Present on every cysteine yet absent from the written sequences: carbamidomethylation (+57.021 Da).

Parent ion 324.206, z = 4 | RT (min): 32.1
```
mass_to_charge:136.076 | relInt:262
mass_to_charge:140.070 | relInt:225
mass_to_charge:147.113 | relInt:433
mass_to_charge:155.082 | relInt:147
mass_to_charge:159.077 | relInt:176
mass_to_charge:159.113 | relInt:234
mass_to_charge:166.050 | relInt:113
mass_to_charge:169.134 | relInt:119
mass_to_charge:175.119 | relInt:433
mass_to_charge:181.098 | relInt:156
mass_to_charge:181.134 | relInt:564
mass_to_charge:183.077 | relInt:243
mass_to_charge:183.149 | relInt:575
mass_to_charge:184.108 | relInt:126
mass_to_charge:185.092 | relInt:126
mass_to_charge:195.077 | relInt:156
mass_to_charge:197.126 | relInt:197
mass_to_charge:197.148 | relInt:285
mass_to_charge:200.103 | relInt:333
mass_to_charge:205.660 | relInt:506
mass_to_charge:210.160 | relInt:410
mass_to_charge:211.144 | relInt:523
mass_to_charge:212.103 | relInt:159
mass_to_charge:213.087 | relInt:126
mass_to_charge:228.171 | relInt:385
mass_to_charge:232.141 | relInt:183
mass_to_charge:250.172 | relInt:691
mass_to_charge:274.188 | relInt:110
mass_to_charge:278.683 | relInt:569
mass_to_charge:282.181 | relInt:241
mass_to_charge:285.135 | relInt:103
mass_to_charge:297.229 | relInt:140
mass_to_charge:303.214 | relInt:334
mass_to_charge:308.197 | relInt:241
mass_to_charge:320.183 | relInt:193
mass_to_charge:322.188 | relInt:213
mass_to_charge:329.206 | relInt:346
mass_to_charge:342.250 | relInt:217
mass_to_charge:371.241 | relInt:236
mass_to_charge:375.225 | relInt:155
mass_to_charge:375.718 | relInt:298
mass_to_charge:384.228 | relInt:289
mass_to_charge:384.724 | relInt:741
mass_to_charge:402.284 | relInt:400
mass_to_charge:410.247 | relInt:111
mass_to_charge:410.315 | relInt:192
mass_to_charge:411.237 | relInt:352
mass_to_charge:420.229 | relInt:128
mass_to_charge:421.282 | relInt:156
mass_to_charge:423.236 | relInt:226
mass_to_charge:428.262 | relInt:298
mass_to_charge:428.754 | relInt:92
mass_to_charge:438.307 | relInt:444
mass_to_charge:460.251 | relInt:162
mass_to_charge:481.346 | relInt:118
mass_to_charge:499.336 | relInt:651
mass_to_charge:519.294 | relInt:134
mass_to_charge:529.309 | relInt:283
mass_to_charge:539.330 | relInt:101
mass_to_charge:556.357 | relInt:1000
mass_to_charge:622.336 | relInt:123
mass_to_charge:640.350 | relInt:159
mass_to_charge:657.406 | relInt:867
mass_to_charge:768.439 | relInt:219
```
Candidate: KVPIAQTGPVRK (99%)
Modified residues: none; Explained intensity: 55%; Bond coverage: 8 of 11; Order not fixed by the main ion series: K1-V2, P3-I4, A5-Q6
Explained peaks: 147.113 -> y1; 303.214 -> y2; 402.284 -> y3; 499.336 -> y4; 250.172 -> y4 2+; 556.357 -> y5; 278.683 -> y5 2+; 657.406 -> y6; 329.206 -> y6 2+; 428.754 -> y8 2+; 228.171 -> b2; 438.307 -> b4; 539.330 -> y5-NH3; 768.439 -> y7-NH3; 384.228 -> y7-H2O 2+; 384.724 -> y7-NH3 2+; 210.160 -> b2-H2O; 211.144 -> b2-NH3; 308.197 -> b3-NH3; 421.282 -> b4-NH3; 297.229 -> a3; 410.315 -> a4; 155.082 -> internal GP; 159.077 -> internal TG; 200.103 -> internal AQ; 282.181 -> internal PIA

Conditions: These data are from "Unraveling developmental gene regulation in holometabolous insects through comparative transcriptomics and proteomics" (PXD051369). The sample comes from Bombyx mori. Experimental condition: material: whole animal; time: egg, freshly laid (white); stage: egg. Digestion: trypsin. Instrument: Orbitrap Exploris 480, HCD.